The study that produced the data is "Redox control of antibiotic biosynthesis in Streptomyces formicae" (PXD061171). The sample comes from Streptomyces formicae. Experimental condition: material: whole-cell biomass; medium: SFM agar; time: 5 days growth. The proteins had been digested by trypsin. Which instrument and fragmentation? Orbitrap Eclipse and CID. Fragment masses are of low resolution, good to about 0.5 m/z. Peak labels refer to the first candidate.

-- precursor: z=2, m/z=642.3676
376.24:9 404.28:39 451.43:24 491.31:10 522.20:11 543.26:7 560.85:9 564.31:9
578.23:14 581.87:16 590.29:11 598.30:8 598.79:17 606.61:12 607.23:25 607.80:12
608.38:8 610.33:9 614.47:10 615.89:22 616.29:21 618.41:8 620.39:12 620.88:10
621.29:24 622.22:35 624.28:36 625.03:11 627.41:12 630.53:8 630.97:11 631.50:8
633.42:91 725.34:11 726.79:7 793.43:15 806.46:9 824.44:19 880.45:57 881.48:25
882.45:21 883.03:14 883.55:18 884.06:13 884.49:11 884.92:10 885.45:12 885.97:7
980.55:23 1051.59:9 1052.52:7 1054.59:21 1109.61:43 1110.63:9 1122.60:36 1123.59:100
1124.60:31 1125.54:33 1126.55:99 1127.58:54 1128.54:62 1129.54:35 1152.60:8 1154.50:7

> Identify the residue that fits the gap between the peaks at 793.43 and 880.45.
The gap comes to 87.02. The residue that fits is serine (S), residue mass 87.03.

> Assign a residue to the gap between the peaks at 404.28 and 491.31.
The match is serine (S): gap 87.03, residue mass 87.03.

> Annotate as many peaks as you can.
| m/z | ion |
|---|---|
| 376.24 | a1 |
| 404.28 | b1 |
| 491.31 | b2 |
| 610.33 | a3 |
| 620.39 | b3-H2O |
| 633.42 | precursor-H2O^2+ |
| 725.34 | b4 |
| 793.43 | y7 |
| 806.46 | b5-H2O |
| 824.44 | b5 |
| 880.45 | y8 |
| 980.55 | b7 |
| 1109.61 | b8 |
| 1110.63 | b8 iso1 |

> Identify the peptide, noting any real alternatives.
[TMTpro]-VSFSVGVER
How sure: firm
Also possible: none found

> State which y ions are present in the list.
y7 and y8.

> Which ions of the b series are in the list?
b1, b2, b4, b5, b7 and b8.